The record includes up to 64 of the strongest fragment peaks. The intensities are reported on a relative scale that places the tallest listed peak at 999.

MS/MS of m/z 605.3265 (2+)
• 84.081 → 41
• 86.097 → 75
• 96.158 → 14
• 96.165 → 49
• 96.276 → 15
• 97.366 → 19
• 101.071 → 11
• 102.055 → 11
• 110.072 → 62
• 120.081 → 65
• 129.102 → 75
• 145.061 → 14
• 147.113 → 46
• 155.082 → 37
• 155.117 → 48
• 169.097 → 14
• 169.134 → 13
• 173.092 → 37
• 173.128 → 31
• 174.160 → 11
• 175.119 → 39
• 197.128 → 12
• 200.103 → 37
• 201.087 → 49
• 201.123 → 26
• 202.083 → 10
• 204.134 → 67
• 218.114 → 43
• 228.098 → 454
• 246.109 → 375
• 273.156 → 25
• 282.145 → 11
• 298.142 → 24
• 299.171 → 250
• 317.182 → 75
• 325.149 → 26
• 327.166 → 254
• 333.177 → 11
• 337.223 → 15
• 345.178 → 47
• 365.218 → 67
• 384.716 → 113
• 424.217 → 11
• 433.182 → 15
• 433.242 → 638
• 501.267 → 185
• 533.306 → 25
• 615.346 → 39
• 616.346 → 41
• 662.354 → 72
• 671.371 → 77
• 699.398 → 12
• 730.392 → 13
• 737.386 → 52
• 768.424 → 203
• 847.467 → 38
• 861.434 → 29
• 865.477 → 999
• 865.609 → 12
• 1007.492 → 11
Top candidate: SGTVPPGLPAEGK
Est. probability: 0.99
Monoisotopic mass: 1208.6401 Da
Precursor error: -1.4 ppm
Explained intensity: 81%
Bond coverage: 9 of 12
Precursor neutral mass: 1208.638 Da
Ion assignments: K-NH3 immonium (84.081), L/I immonium (86.097), E immonium (102.055), y1-H2O (129.102), b2 (145.061), y1 (147.113), PG internal (155.082), PA internal (169.097), VP-CO internal (169.134), AE-CO internal (173.092), TV-CO internal (173.128), VP internal (197.128), AE internal (201.087), TV internal (201.123), y2 (204.134), a3 (218.114), b3-H2O (228.098), b3 (246.109), PAE internal (298.142), a4 (317.182), b4-H2O (327.166), y3 (333.177), b4 (345.178), PPGL internal (365.218), y8²⁺ (384.716), b5-H2O (424.217), y9²⁺ (433.242), y5 (501.267), y11²⁺ (533.306), y7 (671.371), y8 (768.424), y9-H2O (847.467), y9 (865.477)

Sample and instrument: Sample source (organism): Paracoccus denitrificans SD1. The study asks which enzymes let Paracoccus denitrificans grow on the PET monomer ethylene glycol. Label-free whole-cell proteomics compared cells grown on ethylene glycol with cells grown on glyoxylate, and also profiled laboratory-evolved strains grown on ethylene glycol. Cell pellets lysed in detergent with heat and sonication, reduced (TCEP), alkylated (iodoacetamide), SP3 cleanup and tryptic digest, C18 desalting; nanoLC C18 reversed-phase, Orbitrap, data-independent acquisition. Sample details: material: cells. The protease used was trypsin. Measured on Orbitrap Exploris 480 (HCD).